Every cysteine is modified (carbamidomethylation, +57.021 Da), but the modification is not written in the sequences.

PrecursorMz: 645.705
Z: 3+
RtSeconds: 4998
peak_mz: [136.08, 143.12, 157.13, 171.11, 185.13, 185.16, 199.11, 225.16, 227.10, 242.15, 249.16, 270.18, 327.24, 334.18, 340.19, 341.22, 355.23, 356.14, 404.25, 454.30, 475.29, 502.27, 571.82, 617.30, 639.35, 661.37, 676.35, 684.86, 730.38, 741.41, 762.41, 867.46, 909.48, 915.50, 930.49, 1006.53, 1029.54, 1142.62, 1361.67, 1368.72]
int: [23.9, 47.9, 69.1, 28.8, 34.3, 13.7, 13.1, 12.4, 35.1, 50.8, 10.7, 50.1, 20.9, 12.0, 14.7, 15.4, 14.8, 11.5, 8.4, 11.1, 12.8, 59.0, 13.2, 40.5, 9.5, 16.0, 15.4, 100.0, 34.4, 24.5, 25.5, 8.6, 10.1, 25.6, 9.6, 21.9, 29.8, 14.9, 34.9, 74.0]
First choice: AIGLVIPELNGKLDGAAQR
Reliability: 0.99
PTMs: none
Elemental formula: C85H147N25O26
Monoisotopic mass: 1934.0949 Da
Intensity explained: 77%
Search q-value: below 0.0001
Observed mass: 1934.093 Da
Residues the ladder does not order: A1-I2, P7-E8, G11-K12, G15-R19
Peak assignments:
502.27,y(5)
617.30,y(6)
730.38,y(7)
915.50,y(9)
1029.54,y(10)
1142.62,y(11)
571.82,y(11)++
1368.72,y(13)
684.86,y(13)++
741.41,y(14)++
185.13,b(2)
242.15,b(3)
355.23,b(4)
454.30,b(5)
676.35,y(13)-NH3++
157.13,a(2)
327.24,a(4)
143.12,internal IG-CO
171.11,internal IG
199.11,internal PE-CO
227.10,internal PE
270.18,internal GLV
340.19,internal IPE
639.35,internal PELNGK

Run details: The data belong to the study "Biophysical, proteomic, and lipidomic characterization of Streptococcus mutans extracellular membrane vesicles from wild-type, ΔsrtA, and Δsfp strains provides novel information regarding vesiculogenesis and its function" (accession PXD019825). The biological source of the sample is Streptococcus mutans serotype C. Conditions of this sample: material: cytoplasmic membrane; medium: Terleckyj defined medium; genotype: wild type. The proteins were cleaved with trypsin. Spectrometer: Q Exactive HF.